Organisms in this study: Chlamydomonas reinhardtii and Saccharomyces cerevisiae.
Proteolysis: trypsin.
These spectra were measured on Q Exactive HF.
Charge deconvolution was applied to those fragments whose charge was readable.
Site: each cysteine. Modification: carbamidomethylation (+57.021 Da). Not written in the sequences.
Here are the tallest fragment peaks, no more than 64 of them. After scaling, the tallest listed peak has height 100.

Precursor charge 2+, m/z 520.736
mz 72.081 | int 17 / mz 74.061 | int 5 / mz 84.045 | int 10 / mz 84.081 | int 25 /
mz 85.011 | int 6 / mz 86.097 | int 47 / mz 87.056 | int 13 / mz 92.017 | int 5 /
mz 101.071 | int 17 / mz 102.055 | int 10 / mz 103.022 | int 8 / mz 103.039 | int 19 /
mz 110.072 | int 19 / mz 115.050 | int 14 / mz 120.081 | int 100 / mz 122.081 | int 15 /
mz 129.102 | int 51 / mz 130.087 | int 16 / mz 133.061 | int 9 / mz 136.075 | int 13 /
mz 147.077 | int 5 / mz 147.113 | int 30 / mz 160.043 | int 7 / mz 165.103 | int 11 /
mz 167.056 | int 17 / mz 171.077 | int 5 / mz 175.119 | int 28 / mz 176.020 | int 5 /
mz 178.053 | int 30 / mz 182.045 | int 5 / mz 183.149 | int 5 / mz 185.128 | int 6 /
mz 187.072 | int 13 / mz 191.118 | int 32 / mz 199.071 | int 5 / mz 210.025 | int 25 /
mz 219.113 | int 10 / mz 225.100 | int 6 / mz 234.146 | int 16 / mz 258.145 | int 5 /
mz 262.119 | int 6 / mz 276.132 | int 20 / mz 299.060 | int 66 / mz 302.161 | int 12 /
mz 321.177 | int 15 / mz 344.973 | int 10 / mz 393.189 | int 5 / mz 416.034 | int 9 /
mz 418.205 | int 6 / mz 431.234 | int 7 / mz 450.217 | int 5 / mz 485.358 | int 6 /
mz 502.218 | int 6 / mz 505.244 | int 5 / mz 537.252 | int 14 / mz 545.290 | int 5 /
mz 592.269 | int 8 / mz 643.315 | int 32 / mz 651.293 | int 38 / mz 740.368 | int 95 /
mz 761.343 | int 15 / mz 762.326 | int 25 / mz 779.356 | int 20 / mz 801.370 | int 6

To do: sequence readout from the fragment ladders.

Precursor at m/z 520.736 and 2+, hence neutral mass 1039.457 Da.

In the y series, reading runs from the C-terminus and begins at water plus a proton (19.018):
y1 147.113: +128.095 = K
y2 234.146: +87.033 = S
y3 321.177: +87.031 = S
y4 450.217: +129.040 = E
y5 537.252: +87.035 = S
y6 651.293: +114.041 = N
y7 779.356: +128.063 = Q
Remainder from the last y ion to MH+: 261.11 = a gap that may be F + N (this step gives no order)

b ions, from the N-terminus, starting at a proton (1.007):
b(n) 115.050: +114.043 = a gap consistent with N, or G + G
b(n) 262.119: +147.069 = F

Putting the steps together: [gap 114.043]FQNSESSK. This is not a full sequence.

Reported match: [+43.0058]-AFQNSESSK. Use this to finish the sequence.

The gap of 114.043 is [+43.0058]-A, calculated 114.043.
Whole peptide: calculated 1039.457 Da, measured 1039.457.

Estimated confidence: 85%
Ion assignments: y1 +K = 147.113; y2 +S = 234.146; y3 +S = 321.177; y4 +E = 450.217; y5 +S = 537.252; y6 +N = 651.293; y7 +Q = 779.356; b1 +[+43.0058]-A = 115.050; b2 +F = 262.119; y1-H2O = 129.102; y1-NH3 = 130.087; y7-H2O = 761.343; y7-NH3 = 762.326; a1 = 87.056; Imm-E-H2O = 84.045; Imm-K-NH3 = 84.081; Imm-Q = 101.071; Imm-E = 102.055; Imm-F = 120.081